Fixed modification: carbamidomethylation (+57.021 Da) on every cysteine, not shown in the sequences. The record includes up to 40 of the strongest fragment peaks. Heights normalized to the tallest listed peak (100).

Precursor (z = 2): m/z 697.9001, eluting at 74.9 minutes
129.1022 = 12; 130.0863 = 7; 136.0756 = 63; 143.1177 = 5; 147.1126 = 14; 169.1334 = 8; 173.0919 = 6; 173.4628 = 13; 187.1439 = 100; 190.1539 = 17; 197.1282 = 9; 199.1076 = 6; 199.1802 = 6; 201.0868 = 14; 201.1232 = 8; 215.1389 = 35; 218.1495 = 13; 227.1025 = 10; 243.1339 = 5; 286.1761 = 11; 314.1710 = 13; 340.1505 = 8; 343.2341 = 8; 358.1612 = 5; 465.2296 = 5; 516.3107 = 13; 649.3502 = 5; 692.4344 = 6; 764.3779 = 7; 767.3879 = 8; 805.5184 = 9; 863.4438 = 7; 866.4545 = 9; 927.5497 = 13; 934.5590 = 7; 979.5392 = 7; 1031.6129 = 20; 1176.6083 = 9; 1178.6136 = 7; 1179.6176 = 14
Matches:
  LSYPELATFIIK	0.99
Mods: none | Formula: C68H107N13O18 | Calculated monoisotopic mass: 1393.7857 Da | Explained intensity: 34% | Backbone bonds with an ion: 6 of 11 | Order taken from the database: L1-S2, A7-I11
Peak labels: imm Y = 136.08, y9+ = 1031.61, y1+ = 147.11, int(ELA) = 314.17, y9++ = 516.31, y1-H2O+ = 129.10, int(LAT) = 286.18, y7+ = 805.52, b2+ = 201.12, y8+ = 934.56, y1-NH3+ = 130.09, y6+ = 692.43

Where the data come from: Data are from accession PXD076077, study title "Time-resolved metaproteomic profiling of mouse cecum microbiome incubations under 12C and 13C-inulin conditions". The sample was digested using trypsin. Instrument: Orbitrap Fusion, HCD.